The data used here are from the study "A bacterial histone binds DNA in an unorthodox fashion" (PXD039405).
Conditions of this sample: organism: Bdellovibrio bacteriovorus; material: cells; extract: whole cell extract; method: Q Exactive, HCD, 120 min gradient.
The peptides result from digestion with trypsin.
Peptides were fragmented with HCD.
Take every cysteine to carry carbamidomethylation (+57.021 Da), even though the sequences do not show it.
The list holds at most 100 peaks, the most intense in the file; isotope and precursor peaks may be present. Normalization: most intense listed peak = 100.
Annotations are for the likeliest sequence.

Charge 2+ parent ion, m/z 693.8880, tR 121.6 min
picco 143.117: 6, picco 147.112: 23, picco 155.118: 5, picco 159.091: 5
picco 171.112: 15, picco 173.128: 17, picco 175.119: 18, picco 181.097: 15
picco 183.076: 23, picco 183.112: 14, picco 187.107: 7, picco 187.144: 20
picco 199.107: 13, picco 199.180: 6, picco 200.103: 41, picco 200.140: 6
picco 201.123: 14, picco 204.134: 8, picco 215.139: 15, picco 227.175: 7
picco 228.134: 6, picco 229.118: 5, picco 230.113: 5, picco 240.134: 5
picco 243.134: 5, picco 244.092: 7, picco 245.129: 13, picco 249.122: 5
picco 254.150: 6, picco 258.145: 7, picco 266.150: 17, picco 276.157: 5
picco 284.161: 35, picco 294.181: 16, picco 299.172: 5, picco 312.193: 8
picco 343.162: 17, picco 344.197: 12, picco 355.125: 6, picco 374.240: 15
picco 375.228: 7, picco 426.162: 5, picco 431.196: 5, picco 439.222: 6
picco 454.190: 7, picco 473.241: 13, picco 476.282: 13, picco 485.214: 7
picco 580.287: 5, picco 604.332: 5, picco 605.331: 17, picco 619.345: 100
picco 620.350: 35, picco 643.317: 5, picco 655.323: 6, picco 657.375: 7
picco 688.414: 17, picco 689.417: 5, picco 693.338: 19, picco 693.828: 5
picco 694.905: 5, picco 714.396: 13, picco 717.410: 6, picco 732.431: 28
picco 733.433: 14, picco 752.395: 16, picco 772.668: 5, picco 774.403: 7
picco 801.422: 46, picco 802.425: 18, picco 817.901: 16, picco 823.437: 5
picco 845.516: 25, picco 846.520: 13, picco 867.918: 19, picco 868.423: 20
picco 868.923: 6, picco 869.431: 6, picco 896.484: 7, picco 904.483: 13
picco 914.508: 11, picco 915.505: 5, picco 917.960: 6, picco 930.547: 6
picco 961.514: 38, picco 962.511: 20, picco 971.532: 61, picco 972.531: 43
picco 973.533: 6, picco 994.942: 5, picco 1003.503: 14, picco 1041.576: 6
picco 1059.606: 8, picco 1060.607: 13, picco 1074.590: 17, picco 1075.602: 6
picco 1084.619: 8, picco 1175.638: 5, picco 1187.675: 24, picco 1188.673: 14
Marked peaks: {"147.112": "y(1)+", "276.157": "y(2)+", "375.228": "y(3)+", "619.345": "y(5)+", "732.431": "y(6)+", "845.516": "y(7)+", "1059.606": "y(9)+", "1187.675": "y(10)+", "200.103": "b(2)+", "258.145": "y(2)-H2O+", "183.076": "b(2)-NH3+", "426.162": "b(4)-NH3+", "343.162": "internal QDV", "344.197": "internal PFV", "473.241": "internal PFVE", "620.350": "y(5)+ iso1", "733.433": "y(6)+ iso1", "846.520": "y(7)+ iso1", "1188.673": "y(10)+ iso1"}
Sequence: AQQDVLLPFVEK (0.99)
Modified residues: none
Chemical formula: C64H103N15O19
Precursor mass error: +4.3 ppm
Matched intensity: 30%
Neutral mass: 1385.761 Da